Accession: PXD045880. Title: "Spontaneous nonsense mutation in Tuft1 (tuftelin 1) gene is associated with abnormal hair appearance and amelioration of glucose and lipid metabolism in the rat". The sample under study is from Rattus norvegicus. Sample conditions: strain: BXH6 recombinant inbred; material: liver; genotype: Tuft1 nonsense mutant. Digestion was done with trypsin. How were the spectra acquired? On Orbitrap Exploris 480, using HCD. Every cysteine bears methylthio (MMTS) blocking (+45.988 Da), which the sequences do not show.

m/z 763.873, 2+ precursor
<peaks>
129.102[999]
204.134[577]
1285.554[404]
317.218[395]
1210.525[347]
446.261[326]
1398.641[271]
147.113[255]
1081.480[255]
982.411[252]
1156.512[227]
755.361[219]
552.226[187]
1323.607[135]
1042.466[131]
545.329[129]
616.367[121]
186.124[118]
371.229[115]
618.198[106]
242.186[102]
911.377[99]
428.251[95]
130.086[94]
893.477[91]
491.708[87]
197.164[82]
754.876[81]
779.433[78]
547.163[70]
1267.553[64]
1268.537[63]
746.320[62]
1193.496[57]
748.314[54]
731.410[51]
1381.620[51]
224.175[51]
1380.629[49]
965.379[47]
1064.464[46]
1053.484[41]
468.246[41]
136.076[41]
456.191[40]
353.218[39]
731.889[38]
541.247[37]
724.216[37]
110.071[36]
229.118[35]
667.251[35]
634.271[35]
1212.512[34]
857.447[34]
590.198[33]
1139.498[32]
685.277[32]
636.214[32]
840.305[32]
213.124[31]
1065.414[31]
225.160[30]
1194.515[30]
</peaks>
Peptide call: KLENCNYAVELGK
Estimated confidence: tentative, 60%
Other candidates: KIENCNYAVELGK (tentative, 40%)
Leucine and isoleucine cannot be told apart here.
Fragment annotation under the best match: 147.11 (y1), 204.13 (y2), 317.22 (y3), 446.26 (y4), 545.33 (y5), 616.37 (y6), 779.43 (y7), 893.48 (y8), 1042.47 (y9), 1156.51 (y10), 1285.55 (y11), 1398.64 (y12), 242.19 (b2), 371.23 (b3), 634.27 (b5), 748.31 (b6), 911.38 (b7), 456.19 (b7++), 982.41 (b8), 491.71 (b8++), 1081.48 (b9), 541.25 (b9++), 1210.53 (b10), 1323.61 (b11), 1380.63 (b12), 129.10 (y1-H2O), 130.09 (y1-NH3), 186.12 (y2-H2O), 428.25 (y4-H2O), 1267.55 (y11-H2O), 1268.54 (y11-NH3), 1381.62 (y12-NH3), 224.18 (b2-H2O), 225.16 (b2-NH3), 353.22 (b3-H2O), 468.25 (b4-NH3), 965.38 (b8-NH3), 1064.46 (b9-NH3), 1193.50 (b10-NH3), 1053.48 (a9), 755.36 (prec-NH3++), 229.12 (int(VE)), 136.08 (imm. Y)